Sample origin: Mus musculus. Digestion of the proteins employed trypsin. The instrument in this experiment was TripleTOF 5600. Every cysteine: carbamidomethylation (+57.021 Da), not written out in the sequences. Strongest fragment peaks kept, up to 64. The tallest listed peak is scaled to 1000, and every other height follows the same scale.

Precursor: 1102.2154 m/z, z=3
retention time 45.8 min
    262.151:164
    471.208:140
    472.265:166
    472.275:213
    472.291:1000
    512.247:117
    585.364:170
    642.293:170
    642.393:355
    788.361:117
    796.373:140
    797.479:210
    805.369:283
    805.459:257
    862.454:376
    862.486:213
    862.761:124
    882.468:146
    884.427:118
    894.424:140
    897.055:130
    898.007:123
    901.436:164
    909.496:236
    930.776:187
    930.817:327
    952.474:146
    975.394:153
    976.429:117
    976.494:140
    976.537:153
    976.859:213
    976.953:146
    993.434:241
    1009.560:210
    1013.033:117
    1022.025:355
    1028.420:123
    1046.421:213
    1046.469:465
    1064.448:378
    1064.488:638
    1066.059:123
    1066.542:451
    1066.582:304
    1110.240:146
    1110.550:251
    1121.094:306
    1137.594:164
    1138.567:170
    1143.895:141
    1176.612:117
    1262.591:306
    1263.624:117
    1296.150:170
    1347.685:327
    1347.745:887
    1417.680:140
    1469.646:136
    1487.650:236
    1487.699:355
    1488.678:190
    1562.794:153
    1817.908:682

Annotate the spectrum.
[(262.151, "y2+"), (472.291, "y4+"), (585.364, "y5+"), (642.293, "b5+"), (642.393, "y6+"), (805.369, "b6+"), (805.459, "y7+"), (862.486, "y8+"), (909.496, "y19++"), (993.434, "b8+"), (1009.560, "y9+"), (1013.033, "y21-H2O++"), (1022.025, "y21++"), (1046.469, "b9-H2O+"), (1064.488, "b9+"), (1066.582, "y10+"), (1121.094, "y23++"), (1137.594, "y11+"), (1262.591, "b11+"), (1347.745, "y13+"), (1487.699, "b13+")]

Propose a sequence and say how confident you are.
- LFSYMYSTAPTPQPGTGGTPLAGFGYGLPISR (very strong, 99%)